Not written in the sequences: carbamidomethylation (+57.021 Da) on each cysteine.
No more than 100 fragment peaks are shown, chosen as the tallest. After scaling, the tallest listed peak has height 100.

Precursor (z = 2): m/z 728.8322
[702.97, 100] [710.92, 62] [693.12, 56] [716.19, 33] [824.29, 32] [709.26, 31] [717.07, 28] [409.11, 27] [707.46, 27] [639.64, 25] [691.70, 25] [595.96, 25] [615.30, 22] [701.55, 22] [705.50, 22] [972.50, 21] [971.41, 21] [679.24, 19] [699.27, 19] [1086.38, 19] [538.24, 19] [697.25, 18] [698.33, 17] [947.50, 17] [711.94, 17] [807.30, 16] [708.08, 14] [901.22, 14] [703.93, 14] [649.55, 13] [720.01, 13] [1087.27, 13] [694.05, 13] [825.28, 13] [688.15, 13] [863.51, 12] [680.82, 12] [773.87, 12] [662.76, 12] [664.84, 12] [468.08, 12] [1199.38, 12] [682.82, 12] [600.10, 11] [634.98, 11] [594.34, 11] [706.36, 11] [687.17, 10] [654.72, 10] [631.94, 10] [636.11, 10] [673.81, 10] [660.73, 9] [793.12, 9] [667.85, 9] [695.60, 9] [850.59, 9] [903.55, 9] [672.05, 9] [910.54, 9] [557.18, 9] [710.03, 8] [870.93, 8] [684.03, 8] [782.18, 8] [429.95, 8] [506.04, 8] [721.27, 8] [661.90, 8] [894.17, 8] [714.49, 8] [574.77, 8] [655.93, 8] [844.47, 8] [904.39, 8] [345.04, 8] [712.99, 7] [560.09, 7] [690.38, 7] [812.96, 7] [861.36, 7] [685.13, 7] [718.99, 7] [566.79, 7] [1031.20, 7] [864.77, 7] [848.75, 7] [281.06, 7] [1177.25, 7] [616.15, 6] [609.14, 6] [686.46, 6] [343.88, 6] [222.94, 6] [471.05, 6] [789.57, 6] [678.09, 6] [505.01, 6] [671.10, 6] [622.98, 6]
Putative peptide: EQLDFTNAEFDK - 99%
Molecular formula: C64H93N15O24
Precursor error: -1.3 ppm
Share of listed intensity explained: 18%
Bond coverage: 7 of 11
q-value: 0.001
Measured neutral mass: 1455.650 Da
Identified fragments: 409.11 (y3) | 468.08 (b4-H2O) | 538.24 (y4) | 609.14 (y5) | 615.30 (b5-H2O) | 716.19 (b6-H2O) | 720.01 (prec-H2O++) | 807.30 (y7-NH3) | 824.29 (y7) | 825.28 (y7 isotope) | 971.41 (y8) | 1086.38 (y9) | 1087.27 (y9 isotope) | 1199.38 (y10)

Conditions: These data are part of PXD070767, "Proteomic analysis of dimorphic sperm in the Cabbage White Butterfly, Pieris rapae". The sample comes from Pieris rapae rapae. Sample conditions: health: wild-caught adult male. The proteins were cleaved with trypsin. Mass spectrometer: Orbitrap Fusion Lumos. Fragmentation method: CID. Expect fragment mass errors of up to 0.5 m/z.